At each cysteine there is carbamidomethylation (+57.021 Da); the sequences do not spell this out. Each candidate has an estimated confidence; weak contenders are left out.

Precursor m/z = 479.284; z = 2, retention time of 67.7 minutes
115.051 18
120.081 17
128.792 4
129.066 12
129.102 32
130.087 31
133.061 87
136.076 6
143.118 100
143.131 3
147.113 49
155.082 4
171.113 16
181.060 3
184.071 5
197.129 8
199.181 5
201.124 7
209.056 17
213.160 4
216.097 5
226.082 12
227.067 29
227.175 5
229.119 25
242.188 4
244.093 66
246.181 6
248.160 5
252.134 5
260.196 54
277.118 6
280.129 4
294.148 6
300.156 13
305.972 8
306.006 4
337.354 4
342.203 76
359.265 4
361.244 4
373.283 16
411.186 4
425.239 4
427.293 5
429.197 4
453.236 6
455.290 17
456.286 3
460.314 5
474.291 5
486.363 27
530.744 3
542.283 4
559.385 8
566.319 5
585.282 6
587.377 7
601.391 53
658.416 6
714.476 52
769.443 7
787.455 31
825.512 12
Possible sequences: {"DQIDLIIK": "99%"}
Calculated monoisotopic mass: 956.5542 Da | Bonds covered: 6 of 7 | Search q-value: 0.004 | Protein match: Spore coat protein (sipL, Q181G7) | Species: Clostridioides difficile | Neutral mass: 956.553 Da | Order not shown by the fragments: D1-Q2
Peak labels:
y1	147.113
y2	260.196
y3	373.283
y4	486.363
y5	601.391
y6	714.476
b2	244.093
b5	585.282
y1-H2O	129.102
y1-NH3	130.087
y2-H2O	242.188
y7-NH3	825.512
b2-H2O	226.082
b2-NH3	227.067
a2	216.097
internal IDL	342.203

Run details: Sample species: Clostridioides difficile 630. Experimental condition: strain: 630; material: spores; extract: total spore proteins, urea 8 M. The protease used was trypsin. The instrument in this experiment was Q Exactive HF; ions were fragmented by HCD.